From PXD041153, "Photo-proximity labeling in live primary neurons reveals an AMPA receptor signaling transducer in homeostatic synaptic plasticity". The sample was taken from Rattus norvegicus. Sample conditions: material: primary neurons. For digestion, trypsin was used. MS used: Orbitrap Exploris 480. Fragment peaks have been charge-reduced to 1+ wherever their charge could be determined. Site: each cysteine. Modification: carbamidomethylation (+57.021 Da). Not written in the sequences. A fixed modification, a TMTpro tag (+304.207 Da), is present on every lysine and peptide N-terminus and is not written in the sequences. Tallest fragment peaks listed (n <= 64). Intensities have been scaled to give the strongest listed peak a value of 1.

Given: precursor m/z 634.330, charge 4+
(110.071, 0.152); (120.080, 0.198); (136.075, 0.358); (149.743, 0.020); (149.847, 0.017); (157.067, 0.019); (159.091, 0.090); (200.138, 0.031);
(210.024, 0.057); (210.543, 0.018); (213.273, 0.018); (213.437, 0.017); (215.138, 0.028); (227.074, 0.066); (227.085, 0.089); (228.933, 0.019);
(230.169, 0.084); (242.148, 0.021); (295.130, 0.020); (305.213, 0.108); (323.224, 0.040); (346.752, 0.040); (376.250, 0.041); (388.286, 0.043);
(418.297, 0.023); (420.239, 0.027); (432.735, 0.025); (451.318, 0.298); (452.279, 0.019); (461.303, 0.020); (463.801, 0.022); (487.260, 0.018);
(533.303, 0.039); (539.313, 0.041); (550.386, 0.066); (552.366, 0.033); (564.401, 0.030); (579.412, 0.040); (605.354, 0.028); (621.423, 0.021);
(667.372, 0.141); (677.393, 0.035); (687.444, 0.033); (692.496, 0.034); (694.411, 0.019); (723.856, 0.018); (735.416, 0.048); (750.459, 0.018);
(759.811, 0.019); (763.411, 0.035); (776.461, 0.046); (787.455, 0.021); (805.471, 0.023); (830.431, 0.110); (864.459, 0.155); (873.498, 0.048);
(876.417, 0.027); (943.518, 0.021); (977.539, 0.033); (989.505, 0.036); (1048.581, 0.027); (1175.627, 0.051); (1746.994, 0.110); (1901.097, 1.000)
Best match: FSQYLQQCPFDEHVK (99%)
Chemical formula: C103[13C]14H174N24[15N]4O32S
Monoisotopic mass: 2533.2921 Da
Cleavages seen: 9 of 14
Species: Bos taurus
Measured neutral mass: 2533.291 Da
Termini: one end was not made by the enzyme
Order not shown by the fragments: Q6-C8, P9-E12
What each peak is: 451.32 [y1]; 550.39 [y2]; 687.44 [y3]; 1175.63 [y7]; 452.28 [b1]; 539.31 [b2]; 667.37 [b3]; 830.43 [b4]; 943.52 [b5]; 723.86 [y9-NH3++]; 110.07 [Imm-H]; 120.08 [Imm-F]; 136.08 [Imm-Y]; 305.21 [tag ion]